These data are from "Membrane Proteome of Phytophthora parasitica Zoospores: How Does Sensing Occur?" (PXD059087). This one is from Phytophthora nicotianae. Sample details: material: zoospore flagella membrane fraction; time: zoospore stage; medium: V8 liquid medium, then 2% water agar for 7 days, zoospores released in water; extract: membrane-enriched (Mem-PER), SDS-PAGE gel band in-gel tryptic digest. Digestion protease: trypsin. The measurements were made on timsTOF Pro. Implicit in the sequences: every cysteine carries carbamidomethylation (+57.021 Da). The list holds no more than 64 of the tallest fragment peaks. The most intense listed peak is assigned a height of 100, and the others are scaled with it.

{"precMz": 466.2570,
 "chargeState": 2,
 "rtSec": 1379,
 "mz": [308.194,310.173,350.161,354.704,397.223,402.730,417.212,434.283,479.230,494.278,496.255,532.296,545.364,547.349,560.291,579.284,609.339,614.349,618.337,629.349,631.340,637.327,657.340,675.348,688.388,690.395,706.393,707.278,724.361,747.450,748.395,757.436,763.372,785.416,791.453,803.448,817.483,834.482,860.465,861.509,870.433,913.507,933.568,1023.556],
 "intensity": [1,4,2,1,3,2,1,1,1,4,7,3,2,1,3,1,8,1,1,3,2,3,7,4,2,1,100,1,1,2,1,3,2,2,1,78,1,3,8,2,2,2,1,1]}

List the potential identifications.
AGPPLWYK
Conf.: near certain

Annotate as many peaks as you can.
- 308.19: int PPL
- 310.17: y2
- 397.22: int PLW
- 479.23: y3-NH3
- 494.28: int PPLW
- 496.26: y3
- 609.34: y4
- 657.34: int PPLWY
- 706.39: y5
- 803.45: y6
- 860.47: y7

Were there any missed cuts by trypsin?
Zero missed sites.